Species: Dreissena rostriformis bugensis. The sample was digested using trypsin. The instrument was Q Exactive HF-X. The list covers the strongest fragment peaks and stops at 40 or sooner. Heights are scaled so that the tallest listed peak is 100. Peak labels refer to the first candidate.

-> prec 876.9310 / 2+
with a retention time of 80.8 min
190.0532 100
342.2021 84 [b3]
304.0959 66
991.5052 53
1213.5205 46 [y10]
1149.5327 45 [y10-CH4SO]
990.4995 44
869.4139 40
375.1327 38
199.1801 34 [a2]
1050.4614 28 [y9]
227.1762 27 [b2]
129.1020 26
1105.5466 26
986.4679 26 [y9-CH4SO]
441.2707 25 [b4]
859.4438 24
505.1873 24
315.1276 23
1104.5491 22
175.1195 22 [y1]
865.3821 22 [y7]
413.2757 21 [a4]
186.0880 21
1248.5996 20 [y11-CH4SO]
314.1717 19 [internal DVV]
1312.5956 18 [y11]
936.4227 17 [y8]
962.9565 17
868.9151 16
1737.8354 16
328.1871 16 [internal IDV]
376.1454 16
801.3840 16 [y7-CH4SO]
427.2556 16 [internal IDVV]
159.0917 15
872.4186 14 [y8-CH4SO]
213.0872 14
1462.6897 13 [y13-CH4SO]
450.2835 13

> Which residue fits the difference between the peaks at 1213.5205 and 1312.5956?
The gap equals 99.0751 and corresponds to valine (V), which has a residue mass of 99.0684.

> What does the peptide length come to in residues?
15 residues long.

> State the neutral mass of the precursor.
The value is 1751.847 Da, the product of (m/z − 1.00728) and 2.

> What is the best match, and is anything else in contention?
IIDVVYNASNNEM(ox)VR
How sure: 0.99

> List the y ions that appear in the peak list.
y1, y7, y8, y9, y10 and y11.